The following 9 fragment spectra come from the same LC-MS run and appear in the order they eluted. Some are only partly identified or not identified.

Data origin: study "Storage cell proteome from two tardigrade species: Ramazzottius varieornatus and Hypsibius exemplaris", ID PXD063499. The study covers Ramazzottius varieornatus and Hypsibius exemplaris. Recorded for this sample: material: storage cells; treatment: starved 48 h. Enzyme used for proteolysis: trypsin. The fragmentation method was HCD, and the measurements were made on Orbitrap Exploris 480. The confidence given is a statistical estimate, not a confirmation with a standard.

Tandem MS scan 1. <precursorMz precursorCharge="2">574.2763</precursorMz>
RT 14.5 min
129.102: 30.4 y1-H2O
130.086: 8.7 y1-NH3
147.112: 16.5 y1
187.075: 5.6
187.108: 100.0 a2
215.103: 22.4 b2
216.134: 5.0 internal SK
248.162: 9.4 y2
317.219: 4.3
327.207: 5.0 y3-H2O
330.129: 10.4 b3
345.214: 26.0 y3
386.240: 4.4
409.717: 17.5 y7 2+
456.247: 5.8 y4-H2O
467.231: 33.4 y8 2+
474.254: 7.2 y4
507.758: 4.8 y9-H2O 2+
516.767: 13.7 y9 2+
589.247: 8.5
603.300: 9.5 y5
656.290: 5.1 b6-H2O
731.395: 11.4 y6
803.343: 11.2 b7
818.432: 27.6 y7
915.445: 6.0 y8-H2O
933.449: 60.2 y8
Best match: DVDSKEEPTK
Probability correct: 99%
Calculated monoisotopic mass: 1146.5404 Da
Precursor neutral mass: 1146.538 Da

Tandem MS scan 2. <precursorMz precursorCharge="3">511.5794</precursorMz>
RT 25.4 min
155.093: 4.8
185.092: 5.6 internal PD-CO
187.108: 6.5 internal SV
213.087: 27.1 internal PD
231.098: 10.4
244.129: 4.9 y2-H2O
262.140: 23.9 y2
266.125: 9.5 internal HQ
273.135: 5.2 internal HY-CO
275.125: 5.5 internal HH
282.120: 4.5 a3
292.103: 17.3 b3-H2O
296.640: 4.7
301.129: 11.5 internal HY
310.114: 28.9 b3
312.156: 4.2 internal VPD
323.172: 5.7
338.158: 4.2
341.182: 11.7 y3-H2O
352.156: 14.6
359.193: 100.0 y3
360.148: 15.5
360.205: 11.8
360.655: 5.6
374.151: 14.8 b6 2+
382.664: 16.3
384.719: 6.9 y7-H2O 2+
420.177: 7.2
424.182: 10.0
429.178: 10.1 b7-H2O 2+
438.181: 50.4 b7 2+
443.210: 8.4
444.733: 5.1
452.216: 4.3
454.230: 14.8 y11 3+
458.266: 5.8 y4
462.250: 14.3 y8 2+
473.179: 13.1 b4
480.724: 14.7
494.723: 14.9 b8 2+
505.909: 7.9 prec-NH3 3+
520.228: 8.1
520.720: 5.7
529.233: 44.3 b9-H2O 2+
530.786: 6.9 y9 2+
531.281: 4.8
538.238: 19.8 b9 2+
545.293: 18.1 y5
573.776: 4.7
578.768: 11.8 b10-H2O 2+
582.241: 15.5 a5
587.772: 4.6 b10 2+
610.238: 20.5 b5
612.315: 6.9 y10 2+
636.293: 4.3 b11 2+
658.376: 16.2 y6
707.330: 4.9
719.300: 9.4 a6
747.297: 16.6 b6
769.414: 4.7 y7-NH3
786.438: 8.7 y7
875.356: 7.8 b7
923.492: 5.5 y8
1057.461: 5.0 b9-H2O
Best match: GDHYHHQISVPDK
Probability correct: 99%
Calculated monoisotopic mass: 1531.7168 Da
Precursor neutral mass: 1531.716 Da

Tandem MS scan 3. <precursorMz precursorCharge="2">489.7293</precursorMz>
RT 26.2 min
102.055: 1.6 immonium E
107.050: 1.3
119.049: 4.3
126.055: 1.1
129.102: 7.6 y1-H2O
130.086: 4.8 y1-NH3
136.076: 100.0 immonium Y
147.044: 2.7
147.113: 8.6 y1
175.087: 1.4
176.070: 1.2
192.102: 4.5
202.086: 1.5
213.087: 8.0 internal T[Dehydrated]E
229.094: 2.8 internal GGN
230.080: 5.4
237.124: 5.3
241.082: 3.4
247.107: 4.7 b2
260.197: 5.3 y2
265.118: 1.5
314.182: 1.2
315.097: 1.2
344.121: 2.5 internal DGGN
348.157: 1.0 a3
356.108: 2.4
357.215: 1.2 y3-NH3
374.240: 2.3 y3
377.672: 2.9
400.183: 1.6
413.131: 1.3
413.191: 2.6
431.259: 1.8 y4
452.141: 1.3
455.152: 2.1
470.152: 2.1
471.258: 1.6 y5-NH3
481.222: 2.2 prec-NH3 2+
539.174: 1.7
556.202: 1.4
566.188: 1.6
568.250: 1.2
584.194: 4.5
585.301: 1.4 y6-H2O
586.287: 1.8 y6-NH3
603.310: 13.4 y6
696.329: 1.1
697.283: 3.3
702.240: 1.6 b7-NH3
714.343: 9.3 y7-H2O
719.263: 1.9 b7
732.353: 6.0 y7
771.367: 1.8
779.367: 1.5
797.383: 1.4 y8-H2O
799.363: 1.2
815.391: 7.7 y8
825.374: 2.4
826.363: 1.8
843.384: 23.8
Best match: YT[Dehydrated]EDGGNLK
Probability correct: 70%
Runners-up: YTE[Dehydrated]DGGNLK 20%
Precursor neutral mass: 977.444 Da

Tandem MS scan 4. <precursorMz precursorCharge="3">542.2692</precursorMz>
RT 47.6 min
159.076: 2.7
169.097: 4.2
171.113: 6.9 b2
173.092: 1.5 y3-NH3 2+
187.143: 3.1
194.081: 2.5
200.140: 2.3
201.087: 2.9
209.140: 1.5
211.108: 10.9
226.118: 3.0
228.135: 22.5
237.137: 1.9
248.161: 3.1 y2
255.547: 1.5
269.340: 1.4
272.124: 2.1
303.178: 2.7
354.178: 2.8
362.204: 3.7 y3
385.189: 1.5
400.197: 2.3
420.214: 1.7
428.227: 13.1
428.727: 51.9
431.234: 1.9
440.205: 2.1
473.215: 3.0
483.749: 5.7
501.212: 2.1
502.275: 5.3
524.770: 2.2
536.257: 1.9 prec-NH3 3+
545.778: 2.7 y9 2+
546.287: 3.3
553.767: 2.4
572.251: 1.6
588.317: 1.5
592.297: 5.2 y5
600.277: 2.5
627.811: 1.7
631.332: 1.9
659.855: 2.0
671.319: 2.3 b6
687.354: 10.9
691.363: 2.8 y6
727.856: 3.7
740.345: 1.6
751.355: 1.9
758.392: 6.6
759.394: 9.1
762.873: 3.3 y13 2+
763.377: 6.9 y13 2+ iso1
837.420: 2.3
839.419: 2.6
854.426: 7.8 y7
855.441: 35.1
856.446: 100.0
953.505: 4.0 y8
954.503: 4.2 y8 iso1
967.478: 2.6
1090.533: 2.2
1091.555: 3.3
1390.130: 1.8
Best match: VAEAYHVYVTENTK picked at isotope +1
Probability correct: 90%
Calculated monoisotopic mass: 1622.7940 Da
Precursor neutral mass: 1623.786 Da (M+1 peak)

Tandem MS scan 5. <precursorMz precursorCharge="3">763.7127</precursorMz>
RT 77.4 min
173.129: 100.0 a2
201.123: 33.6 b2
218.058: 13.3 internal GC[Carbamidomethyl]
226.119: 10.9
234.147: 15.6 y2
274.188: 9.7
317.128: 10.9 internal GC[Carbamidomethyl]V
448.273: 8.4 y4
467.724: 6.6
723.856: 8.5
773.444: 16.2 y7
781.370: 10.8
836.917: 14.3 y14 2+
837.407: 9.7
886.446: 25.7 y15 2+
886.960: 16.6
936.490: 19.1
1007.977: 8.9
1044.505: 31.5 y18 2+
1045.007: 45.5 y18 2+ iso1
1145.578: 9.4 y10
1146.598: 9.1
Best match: SLGC[Carbamidomethyl]VVINYHEQDPVETISK picked at isotope +1
Probability correct: 90%
Calculated monoisotopic mass: 2287.1154 Da
Precursor neutral mass: 2288.116 Da (M+1 peak)

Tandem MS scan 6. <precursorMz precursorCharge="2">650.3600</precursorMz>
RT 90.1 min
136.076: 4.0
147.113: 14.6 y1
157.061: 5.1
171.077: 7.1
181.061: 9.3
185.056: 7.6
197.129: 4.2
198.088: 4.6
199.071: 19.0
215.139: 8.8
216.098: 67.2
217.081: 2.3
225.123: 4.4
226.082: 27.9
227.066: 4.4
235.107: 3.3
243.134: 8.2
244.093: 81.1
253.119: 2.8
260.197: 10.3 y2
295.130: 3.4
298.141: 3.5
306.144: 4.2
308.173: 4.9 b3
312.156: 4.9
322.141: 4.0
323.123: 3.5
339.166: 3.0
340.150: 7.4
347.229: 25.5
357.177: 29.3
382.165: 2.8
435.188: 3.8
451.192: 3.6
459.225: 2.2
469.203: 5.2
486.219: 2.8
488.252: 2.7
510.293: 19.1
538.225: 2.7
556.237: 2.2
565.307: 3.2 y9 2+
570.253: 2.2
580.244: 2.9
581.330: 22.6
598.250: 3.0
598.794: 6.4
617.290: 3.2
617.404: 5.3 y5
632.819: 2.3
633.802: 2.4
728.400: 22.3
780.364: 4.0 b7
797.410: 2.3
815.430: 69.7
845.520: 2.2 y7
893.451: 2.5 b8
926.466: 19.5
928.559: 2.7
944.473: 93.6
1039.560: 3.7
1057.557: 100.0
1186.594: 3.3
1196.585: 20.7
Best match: GLHM[Oxidation]IDPIFLK
Probability correct: 75%
Precursor neutral mass: 1298.705 Da

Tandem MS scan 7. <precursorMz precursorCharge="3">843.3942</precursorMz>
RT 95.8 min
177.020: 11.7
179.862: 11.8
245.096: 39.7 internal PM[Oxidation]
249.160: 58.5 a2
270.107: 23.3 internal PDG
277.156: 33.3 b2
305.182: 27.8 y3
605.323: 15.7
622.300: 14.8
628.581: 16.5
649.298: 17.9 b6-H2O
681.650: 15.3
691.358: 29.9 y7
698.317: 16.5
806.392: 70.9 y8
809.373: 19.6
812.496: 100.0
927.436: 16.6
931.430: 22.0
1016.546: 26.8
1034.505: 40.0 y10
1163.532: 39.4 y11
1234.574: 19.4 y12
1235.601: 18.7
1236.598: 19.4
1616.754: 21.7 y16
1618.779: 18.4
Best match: LYMSATPM[Oxidation]PDGLAEDIDSGEISAK picked at isotope +1
Probability correct: 80%
Runners-up: LYM[Oxidation]SATPMPDGLAEDIDSGEISAK picked at isotope +1 5%
Precursor neutral mass: 2527.161 Da (M+1 peak)

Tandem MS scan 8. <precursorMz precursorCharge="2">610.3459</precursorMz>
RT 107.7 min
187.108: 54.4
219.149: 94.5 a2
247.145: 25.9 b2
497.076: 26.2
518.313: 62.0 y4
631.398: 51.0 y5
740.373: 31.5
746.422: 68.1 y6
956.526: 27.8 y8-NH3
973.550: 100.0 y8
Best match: FVNIDLPFVR
Probability correct: 90%
Calculated monoisotopic mass: 1218.6761 Da
Precursor neutral mass: 1218.677 Da

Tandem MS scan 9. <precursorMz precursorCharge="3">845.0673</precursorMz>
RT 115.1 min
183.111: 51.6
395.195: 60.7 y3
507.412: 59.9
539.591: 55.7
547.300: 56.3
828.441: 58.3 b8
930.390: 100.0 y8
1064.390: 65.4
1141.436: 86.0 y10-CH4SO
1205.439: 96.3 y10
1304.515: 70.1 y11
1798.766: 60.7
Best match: TTLEQLAAVTTVVC[Carbamidomethyl]DSGDFETM[Oxidation]K picked at isotope +1
Probability correct: 60%
Precursor neutral mass: 2532.180 Da (M+1 peak)